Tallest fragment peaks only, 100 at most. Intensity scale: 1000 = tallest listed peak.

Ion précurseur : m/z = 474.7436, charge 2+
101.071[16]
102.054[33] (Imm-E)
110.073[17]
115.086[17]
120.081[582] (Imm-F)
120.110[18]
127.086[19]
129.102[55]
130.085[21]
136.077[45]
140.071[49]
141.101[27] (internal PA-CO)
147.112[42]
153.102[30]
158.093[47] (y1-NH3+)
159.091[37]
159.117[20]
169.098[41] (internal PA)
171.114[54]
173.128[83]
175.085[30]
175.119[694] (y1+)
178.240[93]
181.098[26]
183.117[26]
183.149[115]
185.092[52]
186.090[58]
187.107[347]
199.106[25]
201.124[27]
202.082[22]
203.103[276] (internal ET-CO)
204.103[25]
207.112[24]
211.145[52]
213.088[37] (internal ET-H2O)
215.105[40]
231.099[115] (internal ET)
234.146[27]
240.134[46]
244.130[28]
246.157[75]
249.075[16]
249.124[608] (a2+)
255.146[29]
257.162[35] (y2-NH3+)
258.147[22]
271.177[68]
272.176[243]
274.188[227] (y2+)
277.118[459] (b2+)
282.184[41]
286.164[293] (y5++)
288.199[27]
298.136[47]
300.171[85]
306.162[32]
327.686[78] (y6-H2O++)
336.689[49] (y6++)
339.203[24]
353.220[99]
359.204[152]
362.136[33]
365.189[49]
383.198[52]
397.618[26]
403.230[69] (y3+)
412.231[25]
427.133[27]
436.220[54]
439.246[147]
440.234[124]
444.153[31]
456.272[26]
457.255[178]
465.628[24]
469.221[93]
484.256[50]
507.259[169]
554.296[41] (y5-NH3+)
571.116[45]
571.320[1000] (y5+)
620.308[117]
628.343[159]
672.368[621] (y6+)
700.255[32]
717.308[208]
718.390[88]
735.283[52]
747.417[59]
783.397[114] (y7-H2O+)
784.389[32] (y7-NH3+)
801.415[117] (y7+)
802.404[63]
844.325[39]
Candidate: FETPAEVR
Assignment confidence: almost certain
PTMs: none; Formula: C42H65N11O14; Monoisotopic mass: 947.4712 Da; Explained intensity: 55%; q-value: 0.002; Source protein: Uncharacterized protein (I4F81_010875, A0ACC3CF38); Position in protein: 363-370; Order not shown by the fragments: P4-A5

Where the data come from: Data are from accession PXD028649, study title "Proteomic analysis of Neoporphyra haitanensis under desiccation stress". The sample under study is from Pyropia haitanensis. Sample details: material: thalli; treatment: desiccation to 5% relative water content. The protease used was trypsin. The instrument was Orbitrap Fusion Lumos, and the fragmentation method was HCD.